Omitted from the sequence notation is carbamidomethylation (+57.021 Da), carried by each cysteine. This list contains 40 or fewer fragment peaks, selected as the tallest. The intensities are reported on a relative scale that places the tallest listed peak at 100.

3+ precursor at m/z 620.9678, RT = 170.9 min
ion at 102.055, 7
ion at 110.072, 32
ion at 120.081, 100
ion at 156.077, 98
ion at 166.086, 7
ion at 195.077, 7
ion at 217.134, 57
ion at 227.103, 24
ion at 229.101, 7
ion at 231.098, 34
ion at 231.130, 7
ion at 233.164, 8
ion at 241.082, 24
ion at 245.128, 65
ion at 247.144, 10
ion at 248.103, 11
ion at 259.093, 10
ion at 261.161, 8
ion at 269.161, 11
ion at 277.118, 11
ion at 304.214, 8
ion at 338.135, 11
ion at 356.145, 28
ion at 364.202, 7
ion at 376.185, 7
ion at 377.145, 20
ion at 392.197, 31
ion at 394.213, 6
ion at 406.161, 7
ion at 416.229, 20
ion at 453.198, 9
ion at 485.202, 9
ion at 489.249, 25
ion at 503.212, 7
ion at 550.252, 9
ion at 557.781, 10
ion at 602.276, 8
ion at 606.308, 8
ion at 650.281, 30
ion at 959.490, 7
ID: EEPFFPPPEEFVFIH [0.99]
Monoisotopic mass: 1859.8770 Da | Mass error: +2.4 ppm | Matched intensity: 89% | Bond coverage: 8 of 14 | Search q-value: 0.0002 | Termini: one end was not made by the enzyme
Ions assigned: 102.055 a1 | 110.072 imm H | 120.081 imm F | 156.077 y1 | 217.134 int(PF-CO) | 227.103 int(EP) | 231.098 a2 | 233.164 int(FI-CO) | 241.082 b2-H2O | 245.128 int(PF) | 247.144 int(FV) | 259.093 b2 | 261.161 int(FI) | 269.161 y2 | 277.118 int(EF) | 338.135 b3-H2O | 356.145 b3 | 376.185 int(EFV) | 392.197 int(PFF) | 394.213 int(FVF) | 406.161 int(EEF) | 416.229 y3 | 453.198 int(PPEE) | 485.202 b4-H2O | 489.249 int(PFFP) | 503.212 b4 | 550.252 int(PPPEE) | 557.781 y9++ | 606.308 y10++ | 650.281 b5

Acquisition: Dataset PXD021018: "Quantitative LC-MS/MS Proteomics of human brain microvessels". The sample is from Homo sapiens. Brain microvessel protein solubilised with sodium deoxycholate, FASP digestion with Lys-C and trypsin, C18 desalting; 180 min reversed-phase gradient on UltiMate 3000 nanoLC coupled to Q Exactive HF, positive mode data-dependent acquisition. Sample details: material: brain microvessels; extract: tryptic peptides (FASP). The protease used was trypsin. Run on Q Exactive HF, fragmented with HCD.